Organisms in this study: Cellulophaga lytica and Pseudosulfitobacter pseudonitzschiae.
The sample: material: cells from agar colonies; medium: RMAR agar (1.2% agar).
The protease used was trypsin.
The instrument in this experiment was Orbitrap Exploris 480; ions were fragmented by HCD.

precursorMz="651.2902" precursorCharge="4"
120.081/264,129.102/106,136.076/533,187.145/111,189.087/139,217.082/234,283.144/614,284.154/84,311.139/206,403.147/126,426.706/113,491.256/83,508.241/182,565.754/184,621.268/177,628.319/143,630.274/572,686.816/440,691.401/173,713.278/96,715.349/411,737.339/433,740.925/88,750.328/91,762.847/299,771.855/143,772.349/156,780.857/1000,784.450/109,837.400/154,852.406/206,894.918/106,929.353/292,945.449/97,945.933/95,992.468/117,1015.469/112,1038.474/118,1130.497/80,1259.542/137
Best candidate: YFSEGETDISTIEDYHSHNTTR (prob. 99%)
Monoisotopic mass: 2601.1256 Da
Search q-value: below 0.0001
Taxon: Cellulophaga lytica
Measured neutral mass: 2601.132 Da
Stretches of unproven order: Y1-F2, S3-E4, G5-E6, N19-R22
Ion assignments: 491.26 -> y4+, 628.32 -> y5+, 715.35 -> y6+, 852.41 -> y7+, 426.71 -> y7++, 1015.47 -> y8+, 508.24 -> y8++, 1130.50 -> y9+, 565.75 -> y9++, 1259.54 -> y10+, 630.27 -> y10++, 686.82 -> y11++, 737.34 -> y12++, 780.86 -> y13++, 837.40 -> y14++, 894.92 -> y15++, 1038.47 -> y18++, 311.14 -> b2+, 713.28 -> b6+, 929.35 -> b8+, 621.27 -> y10-H2O++, 771.86 -> y13-H2O++, 772.35 -> y13-NH3++, 283.14 -> a2+, 189.09 -> int. ST, 217.08 -> int. SE, 403.15 -> int. SEGE, 120.08 -> immonium F, 136.08 -> immonium Y